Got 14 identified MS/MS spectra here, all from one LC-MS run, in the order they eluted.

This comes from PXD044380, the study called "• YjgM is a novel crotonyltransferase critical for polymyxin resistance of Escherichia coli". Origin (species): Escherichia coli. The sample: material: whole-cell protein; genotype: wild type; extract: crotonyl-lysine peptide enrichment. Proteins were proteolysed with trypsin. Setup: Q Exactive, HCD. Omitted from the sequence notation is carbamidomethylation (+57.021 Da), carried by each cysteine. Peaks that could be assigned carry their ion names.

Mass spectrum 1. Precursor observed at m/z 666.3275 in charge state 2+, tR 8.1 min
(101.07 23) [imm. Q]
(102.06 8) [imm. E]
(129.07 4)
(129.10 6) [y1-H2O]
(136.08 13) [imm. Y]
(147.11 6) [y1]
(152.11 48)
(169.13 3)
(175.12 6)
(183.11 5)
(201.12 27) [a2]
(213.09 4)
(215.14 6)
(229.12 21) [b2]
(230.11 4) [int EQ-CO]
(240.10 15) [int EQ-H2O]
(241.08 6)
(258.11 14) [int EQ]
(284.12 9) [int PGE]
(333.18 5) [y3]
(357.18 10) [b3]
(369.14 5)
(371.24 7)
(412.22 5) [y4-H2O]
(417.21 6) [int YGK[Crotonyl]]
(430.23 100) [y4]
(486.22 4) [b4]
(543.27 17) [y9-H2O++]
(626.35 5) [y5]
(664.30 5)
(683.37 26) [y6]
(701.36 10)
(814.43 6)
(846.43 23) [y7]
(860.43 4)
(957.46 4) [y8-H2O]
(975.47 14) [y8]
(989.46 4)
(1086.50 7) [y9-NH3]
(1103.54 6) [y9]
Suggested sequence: VEQEYGK[Crotonyl]PGEK (high, 99%)
Theoretical neutral mass: 1330.6405 Da
Bonds covered: 8 of 10
Residues the ladder does not order: V1-E2, G9-E10

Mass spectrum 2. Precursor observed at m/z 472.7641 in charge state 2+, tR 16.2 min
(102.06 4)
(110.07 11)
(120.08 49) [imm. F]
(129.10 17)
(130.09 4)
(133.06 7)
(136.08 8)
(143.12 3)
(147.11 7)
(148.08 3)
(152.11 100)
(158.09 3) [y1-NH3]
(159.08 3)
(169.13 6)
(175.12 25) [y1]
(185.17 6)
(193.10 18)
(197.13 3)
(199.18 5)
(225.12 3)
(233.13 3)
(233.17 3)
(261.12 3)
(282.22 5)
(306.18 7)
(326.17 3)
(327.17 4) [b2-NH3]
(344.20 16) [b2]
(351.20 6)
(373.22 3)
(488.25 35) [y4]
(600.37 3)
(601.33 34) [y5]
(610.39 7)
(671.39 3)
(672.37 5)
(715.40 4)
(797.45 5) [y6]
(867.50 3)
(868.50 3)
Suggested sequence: FK[Crotonyl]LPTDR (high, 98%)
Theoretical neutral mass: 943.5127 Da
Bonds covered: 4 of 6
Residues the ladder does not order: P4-D6

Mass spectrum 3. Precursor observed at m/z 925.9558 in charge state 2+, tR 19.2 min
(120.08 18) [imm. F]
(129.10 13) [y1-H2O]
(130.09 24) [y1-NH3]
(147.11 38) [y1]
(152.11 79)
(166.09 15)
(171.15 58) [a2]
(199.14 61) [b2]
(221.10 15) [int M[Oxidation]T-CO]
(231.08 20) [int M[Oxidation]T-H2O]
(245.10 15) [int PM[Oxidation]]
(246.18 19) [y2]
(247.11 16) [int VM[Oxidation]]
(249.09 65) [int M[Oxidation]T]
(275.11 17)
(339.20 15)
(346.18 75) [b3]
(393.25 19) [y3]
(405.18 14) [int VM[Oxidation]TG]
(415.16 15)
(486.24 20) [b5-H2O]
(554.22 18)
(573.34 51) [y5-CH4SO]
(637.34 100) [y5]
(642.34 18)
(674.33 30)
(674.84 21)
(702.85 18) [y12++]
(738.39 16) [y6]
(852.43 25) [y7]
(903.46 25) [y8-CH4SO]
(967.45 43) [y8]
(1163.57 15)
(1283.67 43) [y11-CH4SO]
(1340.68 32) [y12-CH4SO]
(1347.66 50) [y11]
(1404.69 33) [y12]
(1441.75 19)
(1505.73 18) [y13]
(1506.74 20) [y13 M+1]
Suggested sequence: VVM[Oxidation]TGPSK[Crotonyl]DNTPM[Oxidation]FVK (high, 99%)
Theoretical neutral mass: 1849.8954 Da
Bonds covered: 11 of 15
Residues the ladder does not order: P6-K8, P12-M13

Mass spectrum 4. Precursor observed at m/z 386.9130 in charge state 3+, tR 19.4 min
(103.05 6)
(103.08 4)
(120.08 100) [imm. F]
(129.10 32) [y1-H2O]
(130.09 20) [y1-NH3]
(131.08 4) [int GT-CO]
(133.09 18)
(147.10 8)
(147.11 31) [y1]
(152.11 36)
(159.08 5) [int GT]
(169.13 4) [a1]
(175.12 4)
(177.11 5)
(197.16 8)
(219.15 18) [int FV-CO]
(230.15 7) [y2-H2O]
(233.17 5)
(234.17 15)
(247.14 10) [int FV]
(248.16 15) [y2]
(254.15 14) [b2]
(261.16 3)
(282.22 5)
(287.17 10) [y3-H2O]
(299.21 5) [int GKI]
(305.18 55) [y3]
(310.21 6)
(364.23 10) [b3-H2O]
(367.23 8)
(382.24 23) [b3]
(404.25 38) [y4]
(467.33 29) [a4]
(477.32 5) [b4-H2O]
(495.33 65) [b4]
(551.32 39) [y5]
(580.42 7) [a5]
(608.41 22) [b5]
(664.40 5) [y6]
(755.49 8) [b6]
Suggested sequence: K[Crotonyl]GKILFVGTK (fairly high, 95%)
Theoretical neutral mass: 1157.7172 Da
Bonds covered: 8 of 9
Residues the ladder does not order: K1-G2

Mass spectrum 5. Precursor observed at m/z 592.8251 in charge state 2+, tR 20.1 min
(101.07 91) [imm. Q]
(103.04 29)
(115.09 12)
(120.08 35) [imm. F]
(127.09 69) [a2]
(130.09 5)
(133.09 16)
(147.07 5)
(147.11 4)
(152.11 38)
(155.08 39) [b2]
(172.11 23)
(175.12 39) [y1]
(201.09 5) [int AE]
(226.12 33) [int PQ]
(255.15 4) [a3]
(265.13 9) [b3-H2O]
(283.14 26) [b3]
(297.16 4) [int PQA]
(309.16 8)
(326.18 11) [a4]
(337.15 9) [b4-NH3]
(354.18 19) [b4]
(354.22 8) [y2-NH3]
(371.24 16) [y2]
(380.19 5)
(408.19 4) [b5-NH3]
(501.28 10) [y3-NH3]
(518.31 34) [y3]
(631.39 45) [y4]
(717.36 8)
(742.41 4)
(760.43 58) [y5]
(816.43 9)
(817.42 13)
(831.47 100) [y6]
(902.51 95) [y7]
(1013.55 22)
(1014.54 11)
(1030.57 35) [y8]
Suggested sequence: GPQAAEIFK[Crotonyl]R (high, 99%)
Theoretical neutral mass: 1183.6350 Da
Bonds covered: 8 of 9
Residues the ladder does not order: G1-P2

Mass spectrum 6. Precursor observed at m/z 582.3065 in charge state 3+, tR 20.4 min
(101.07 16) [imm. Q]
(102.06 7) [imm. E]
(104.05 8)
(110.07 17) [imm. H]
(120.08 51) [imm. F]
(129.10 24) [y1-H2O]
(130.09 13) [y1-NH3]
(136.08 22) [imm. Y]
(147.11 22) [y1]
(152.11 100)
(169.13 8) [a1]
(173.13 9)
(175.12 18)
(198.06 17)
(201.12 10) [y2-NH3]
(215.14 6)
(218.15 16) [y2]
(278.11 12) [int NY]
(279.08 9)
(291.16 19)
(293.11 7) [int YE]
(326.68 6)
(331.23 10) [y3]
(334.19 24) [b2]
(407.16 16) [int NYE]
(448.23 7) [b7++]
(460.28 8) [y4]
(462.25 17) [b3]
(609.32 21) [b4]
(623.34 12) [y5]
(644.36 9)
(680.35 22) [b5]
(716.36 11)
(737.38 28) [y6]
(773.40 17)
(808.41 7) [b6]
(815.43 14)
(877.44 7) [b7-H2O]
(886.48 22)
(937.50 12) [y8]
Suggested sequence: K[Crotonyl]HQFAQSLNYEIAK (high, 99%)
Theoretical neutral mass: 1743.8944 Da
Bonds covered: 12 of 13
Residues the ladder does not order: K1-H2

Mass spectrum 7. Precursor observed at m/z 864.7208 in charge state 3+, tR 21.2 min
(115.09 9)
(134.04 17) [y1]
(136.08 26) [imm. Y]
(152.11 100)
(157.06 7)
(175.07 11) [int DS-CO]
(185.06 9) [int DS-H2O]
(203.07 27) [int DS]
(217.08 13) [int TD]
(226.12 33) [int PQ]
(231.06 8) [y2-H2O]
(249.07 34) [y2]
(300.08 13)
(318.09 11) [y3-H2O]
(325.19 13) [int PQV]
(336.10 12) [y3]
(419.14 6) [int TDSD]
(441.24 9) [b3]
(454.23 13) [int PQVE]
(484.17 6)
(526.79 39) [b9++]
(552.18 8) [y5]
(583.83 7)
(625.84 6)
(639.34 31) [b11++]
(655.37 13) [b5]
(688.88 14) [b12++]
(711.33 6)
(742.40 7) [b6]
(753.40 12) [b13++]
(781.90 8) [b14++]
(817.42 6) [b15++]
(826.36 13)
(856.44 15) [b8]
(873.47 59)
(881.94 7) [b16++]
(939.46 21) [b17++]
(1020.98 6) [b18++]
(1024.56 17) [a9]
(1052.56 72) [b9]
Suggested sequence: RFHTLSGGK[Crotonyl]PQVEGAEDYTDSDD (high, 99%)
Theoretical neutral mass: 2591.1412 Da
Bonds covered: 16 of 22
Residues the ladder does not order: R1-H3, T4-L5, P10-Q11, T19-D20

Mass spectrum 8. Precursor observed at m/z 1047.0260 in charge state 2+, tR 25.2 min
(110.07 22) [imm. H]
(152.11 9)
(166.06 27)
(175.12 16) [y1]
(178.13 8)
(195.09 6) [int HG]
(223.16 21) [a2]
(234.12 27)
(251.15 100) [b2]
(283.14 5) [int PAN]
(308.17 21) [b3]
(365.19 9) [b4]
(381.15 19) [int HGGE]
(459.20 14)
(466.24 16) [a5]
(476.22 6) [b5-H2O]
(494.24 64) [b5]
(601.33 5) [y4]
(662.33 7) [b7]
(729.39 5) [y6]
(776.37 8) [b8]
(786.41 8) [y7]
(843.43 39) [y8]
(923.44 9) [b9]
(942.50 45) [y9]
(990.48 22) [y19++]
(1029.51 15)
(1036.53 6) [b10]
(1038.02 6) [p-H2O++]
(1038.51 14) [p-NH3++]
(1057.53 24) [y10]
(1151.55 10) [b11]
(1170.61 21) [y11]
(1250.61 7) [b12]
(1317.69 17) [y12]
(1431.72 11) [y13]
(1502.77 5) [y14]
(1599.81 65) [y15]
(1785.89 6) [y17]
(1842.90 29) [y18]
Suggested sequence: LHGGEPANFLDVGGGATK[Crotonyl]ER (high, 99%)
Theoretical neutral mass: 2092.0338 Da
Bonds covered: 16 of 19
Residues the ladder does not order: G15-A16, T17-E19

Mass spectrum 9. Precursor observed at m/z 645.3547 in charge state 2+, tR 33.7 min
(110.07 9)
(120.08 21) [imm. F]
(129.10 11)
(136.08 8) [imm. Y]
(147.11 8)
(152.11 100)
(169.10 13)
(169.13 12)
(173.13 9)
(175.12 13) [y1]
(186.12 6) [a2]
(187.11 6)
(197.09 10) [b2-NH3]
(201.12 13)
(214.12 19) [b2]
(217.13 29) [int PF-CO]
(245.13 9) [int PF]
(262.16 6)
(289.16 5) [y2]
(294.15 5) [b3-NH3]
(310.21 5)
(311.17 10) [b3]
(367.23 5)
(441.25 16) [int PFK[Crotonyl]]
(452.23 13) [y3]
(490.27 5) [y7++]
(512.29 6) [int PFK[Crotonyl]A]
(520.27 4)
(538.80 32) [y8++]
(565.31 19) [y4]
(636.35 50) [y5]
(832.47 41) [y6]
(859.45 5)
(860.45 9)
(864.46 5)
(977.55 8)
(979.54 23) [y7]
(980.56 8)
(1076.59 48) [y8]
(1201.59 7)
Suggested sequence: VNPFK[Crotonyl]ALYNR (high, 99%)
Theoretical neutral mass: 1288.6928 Da
Bonds covered: 8 of 9
Residues the ladder does not order: V1-N2

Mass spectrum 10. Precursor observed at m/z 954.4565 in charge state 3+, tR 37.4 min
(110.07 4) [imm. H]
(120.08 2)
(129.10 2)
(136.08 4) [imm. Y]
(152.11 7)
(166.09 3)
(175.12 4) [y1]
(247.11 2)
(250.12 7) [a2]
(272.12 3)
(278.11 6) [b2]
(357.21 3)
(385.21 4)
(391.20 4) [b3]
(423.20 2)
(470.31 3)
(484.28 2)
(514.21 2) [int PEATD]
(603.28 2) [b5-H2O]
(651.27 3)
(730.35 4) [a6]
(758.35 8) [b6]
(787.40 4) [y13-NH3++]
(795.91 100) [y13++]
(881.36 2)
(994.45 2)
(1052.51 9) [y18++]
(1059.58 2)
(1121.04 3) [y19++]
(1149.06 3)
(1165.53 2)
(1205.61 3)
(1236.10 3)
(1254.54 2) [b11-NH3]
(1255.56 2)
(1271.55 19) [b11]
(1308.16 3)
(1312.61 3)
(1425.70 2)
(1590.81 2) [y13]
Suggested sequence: NYLTEHPEATDPRDYLQSAK[Crotonyl]SAMR (fairly high, 90%)
Theoretical neutral mass: 2860.3450 Da
Bonds covered: 6 of 23
Residues the ladder does not order: N1-Y2, T4-E5, P7-D11, P12-M23

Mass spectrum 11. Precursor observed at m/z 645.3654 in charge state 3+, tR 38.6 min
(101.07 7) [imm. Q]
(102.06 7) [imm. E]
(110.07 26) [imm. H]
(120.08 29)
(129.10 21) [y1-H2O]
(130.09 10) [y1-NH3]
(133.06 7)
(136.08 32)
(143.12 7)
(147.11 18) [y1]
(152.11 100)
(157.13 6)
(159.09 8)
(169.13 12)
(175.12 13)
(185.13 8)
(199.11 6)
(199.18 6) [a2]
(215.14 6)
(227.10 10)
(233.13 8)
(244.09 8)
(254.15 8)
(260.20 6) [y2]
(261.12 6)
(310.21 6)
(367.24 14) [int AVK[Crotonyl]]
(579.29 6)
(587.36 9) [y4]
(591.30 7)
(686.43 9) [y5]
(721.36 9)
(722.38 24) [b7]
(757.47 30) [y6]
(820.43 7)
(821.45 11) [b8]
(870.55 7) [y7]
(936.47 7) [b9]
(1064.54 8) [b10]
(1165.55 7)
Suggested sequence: ILHETGAVDQIAVK[Crotonyl]MLK (high, 99%)
Theoretical neutral mass: 1933.0707 Da
Bonds covered: 9 of 16
Residues the ladder does not order: I1-A7, K14-M15

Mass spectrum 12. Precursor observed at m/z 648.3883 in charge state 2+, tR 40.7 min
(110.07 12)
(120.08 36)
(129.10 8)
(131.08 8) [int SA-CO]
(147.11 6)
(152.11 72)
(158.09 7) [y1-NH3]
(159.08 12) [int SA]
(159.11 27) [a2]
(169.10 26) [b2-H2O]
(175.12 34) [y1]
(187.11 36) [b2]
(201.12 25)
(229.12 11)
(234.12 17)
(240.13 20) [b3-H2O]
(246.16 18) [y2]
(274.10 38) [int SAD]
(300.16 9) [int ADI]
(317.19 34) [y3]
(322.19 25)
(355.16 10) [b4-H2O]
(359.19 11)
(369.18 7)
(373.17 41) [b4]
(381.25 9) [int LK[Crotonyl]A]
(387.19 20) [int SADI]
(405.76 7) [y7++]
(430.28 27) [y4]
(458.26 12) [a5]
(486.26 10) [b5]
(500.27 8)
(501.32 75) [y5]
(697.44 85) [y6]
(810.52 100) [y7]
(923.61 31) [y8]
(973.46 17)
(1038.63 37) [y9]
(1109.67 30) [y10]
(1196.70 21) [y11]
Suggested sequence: VSADILK[Crotonyl]ALAAR (high, 99%)
Theoretical neutral mass: 1294.7609 Da
Bonds covered: 11 of 11
Residues the ladder does not order: none

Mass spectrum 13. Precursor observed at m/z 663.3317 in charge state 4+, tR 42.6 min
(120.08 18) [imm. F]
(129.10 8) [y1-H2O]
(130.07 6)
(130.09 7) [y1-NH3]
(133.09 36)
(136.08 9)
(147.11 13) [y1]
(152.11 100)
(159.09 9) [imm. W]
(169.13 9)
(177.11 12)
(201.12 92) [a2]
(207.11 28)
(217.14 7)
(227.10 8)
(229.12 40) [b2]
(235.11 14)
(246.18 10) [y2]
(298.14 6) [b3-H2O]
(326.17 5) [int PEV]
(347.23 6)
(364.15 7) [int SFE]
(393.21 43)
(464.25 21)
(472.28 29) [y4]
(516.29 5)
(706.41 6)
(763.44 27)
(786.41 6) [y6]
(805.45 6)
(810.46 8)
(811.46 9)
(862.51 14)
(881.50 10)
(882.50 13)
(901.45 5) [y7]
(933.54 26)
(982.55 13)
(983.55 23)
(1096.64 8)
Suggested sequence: DISFEAPNAPHVFQK[Crotonyl]DWQPEVK (fairly high, 90%)
Theoretical neutral mass: 2649.2864 Da
Bonds covered: 6 of 21
Residues the ladder does not order: D1-I2, S3-K15, W17-Q18, P19-E20

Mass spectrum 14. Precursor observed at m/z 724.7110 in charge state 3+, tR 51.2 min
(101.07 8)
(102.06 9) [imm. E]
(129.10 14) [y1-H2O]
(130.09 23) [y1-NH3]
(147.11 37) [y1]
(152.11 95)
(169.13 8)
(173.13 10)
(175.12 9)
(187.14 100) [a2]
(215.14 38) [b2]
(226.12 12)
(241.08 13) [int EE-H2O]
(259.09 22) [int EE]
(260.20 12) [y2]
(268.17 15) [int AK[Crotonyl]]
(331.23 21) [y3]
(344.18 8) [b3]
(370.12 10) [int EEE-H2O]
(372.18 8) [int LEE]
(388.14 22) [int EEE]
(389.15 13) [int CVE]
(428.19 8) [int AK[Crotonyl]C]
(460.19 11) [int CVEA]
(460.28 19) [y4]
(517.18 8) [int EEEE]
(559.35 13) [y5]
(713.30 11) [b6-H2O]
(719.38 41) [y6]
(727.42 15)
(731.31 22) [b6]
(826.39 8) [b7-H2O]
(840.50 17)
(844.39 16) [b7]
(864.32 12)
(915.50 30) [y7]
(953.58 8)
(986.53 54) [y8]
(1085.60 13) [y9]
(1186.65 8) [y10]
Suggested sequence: TLEEEEIAATVAK[Crotonyl]CVEALK (high, 99%)
Theoretical neutral mass: 2171.1032 Da
Bonds covered: 14 of 18
Residues the ladder does not order: T1-L2